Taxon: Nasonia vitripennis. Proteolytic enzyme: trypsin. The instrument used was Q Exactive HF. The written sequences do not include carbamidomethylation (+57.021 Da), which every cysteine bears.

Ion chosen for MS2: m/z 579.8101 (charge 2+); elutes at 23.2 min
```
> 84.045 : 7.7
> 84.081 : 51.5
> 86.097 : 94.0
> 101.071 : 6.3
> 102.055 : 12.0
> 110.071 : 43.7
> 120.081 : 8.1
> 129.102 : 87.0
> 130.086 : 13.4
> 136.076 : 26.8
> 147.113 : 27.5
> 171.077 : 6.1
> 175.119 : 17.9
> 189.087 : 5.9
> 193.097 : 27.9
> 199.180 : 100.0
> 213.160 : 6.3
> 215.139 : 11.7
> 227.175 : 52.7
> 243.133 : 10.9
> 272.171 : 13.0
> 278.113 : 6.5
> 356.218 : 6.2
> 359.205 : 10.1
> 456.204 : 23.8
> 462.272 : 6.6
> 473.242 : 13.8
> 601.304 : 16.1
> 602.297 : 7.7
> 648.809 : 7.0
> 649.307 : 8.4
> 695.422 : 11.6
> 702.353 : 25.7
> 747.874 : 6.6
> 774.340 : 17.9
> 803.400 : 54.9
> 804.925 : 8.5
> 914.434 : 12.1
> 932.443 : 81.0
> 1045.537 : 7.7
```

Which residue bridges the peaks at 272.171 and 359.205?
A gap of 87.034 fits serine (S), residue mass 87.032.

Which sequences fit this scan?
LLETTQNSPR
Estimated confidence: 99%
Alternative assignments: none

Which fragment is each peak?
199.180 a2; 86.097 L/I immonium; 932.443 y8; 803.400 y7; 227.175 b2; 702.353 y6; 175.119 y1; 601.304 y5; 473.242 y4; 272.171 y2; 914.434 y8-H2O; 102.055 E immonium; 215.139 int. LE-CO; 243.133 int. LE; 359.205 y3; 84.045 E-H2O immonium; 101.071 Q immonium; 356.218 b3

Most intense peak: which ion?
m/z 199.180 is due to a2, that is, the first 2 residues (LL), charge 1+, minus CO.